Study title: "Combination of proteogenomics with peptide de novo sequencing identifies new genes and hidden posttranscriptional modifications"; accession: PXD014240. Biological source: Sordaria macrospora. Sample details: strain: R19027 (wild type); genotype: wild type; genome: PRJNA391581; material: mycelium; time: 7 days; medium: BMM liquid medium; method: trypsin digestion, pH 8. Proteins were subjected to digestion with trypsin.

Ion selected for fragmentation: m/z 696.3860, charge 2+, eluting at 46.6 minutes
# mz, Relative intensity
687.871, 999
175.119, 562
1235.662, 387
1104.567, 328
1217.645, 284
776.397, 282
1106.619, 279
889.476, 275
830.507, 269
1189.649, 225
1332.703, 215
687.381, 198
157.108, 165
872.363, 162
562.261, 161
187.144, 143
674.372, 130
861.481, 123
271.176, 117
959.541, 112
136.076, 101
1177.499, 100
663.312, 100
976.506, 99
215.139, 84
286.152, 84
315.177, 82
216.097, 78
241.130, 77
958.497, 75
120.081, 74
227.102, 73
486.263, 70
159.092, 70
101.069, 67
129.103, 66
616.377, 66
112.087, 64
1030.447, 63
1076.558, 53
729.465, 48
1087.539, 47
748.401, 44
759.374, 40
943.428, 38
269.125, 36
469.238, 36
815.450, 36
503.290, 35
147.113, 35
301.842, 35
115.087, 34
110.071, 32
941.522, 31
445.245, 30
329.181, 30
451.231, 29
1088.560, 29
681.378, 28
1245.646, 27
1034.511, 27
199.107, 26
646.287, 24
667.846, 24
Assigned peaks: 175.12 is y(1) +R, 503.29 is y(4) +SQI, 616.38 is y(5) +I, 729.47 is y(6) +I, 830.51 is y(7) +T, 959.54 is y(8) +E, 1106.62 is y(9) +F, 1235.66 is y(10) +E, 286.15 is b(2) +RE, 562.26 is b(4) +FE, 663.31 is b(5) +T, 776.40 is b(6) +I, 889.48 is b(7) +I, 445.25 is b(7)^2+, 976.51 is b(8) +S, 1104.57 is b(9) +Q, 1217.65 is b(10) +I, 157.11 is y(1)-H2O, 271.18 is y(2)-NH3, 486.26 is y(4)-NH3, 269.13 is b(2)-NH3, 646.29 is b(5)-NH3, 759.37 is b(6)-NH3, 958.50 is b(8)-H2O, 1087.54 is b(9)-NH3, 748.40 is a(6), 861.48 is a(7), 1189.65 is a(10), 687.38 is prec-H2O^2+, 687.87 is prec-NH3^2+, 187.14 is int. TI-CO, 215.14 is int. TI, 216.10 is int. SQ, 329.18 is int. ISQ, 101.07 is Q immonium, 112.09 is R-NH3 immonium, 120.08 is F immonium
Peptide: REFETIISQIR
Confidence: very high
Modified residues: none
Precursor mass error: +0.4 ppm
Intensity explained: 79%
Cleavages seen: 10 of 10
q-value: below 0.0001
Protein match: Uncharacterized protein (SMACR_08951, A0A8S8ZRW8)
Location: 406-416
Observed mass: 1390.757 Da
Stretches of unproven order: none